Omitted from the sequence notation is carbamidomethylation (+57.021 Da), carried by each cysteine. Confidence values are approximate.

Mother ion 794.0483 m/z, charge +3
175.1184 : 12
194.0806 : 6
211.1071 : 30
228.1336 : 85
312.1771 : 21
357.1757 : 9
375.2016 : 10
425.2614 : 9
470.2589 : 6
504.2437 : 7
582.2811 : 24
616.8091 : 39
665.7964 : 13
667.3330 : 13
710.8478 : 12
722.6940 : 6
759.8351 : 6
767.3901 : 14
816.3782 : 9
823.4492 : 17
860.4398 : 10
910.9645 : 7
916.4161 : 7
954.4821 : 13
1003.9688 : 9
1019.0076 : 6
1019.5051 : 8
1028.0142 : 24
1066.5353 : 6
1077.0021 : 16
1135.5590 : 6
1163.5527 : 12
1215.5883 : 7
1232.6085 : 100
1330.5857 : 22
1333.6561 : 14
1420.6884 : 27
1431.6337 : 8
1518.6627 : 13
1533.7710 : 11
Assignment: VQFSTSVLSTPS[+79.9663]NEGNNLIHR (confident)
Share of listed intensity explained: 84%; Measured neutral mass: 2379.123 Da; Order not shown by the fragments: V1-Q2, S4-V7, P11-S12, N13-E14, G15-L18
Fragment annotation:
y1 +R 175.1184
y2 +H 312.1771
y3 +I 425.2614
y7 823.4492
y9 +NE 1066.5353
y11 +PS[+79.9663] 1330.5857
y11^2 665.7964
y12 +T 1431.6337
y13 +S 1518.6627
y13^2 759.8351
y14^2 +L 816.3782
y19^2 1077.0021
b2 +VQ 228.1336
b3 +F 375.2016
y10-H3PO4 1135.5590
y11-H3PO4 1232.6085
y11-H3PO4^2 616.8091
y12-H3PO4 1333.6561
y12-H3PO4^2 667.3330
y13-H3PO4 1420.6884
y13-H3PO4^2 710.8478
y14-H3PO4 1533.7710
y14-H3PO4^2 767.3901
y16-H3PO4^2 860.4398
y17-H3PO4^2 910.9645
y18-H3PO4^2 954.4821
y19-H3PO4^2 1028.0142
b2-NH3 211.1071

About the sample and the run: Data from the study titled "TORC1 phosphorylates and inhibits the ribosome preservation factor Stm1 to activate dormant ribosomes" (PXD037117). The study's record names Saccharomyces cerevisiae and Homo sapiens. Sample details: extract: phosphopeptides (Fe(III)-IMAC enrichment). What were the spectra measured on? Orbitrap Fusion Lumos.